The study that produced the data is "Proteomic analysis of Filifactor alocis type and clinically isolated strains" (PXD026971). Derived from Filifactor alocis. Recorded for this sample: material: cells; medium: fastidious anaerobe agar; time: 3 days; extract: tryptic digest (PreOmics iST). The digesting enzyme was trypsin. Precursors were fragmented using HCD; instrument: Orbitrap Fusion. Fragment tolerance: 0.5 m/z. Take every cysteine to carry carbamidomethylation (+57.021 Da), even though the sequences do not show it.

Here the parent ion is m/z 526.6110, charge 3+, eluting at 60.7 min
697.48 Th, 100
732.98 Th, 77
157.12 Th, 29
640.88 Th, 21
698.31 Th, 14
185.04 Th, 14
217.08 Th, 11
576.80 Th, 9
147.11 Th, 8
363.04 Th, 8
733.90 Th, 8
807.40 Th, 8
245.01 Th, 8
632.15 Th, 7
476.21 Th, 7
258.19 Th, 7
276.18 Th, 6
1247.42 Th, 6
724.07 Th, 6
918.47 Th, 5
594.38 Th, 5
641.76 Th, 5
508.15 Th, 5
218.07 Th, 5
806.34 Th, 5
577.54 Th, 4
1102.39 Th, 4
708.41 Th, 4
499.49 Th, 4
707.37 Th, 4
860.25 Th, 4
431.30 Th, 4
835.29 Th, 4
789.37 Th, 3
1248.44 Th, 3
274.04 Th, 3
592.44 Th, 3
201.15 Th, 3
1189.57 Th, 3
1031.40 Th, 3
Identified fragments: y_1 +K 147.11, y_2 +E 276.18, y_3 +S 363.04, y_4 +L 476.21, y_9^2+ 576.80, y_10^2+ +Q 640.88, y_11^2+ +L 697.48, y_12^2+ +A 732.98, b_2 +LA 185.04, b_9 1102.39, y_2-H2O 258.19, b_12-H2O^2+ 707.37, a_2 157.12
Sequence: LALQERFDELSEK
P(correct): 99%
Mods: none; Formula: C69H112N18O24; Calculated mass: 1576.8097 Da; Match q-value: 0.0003; Protein: ABC transporter permease (HMPREF0389_01035, D6GQR0); Location: 250-262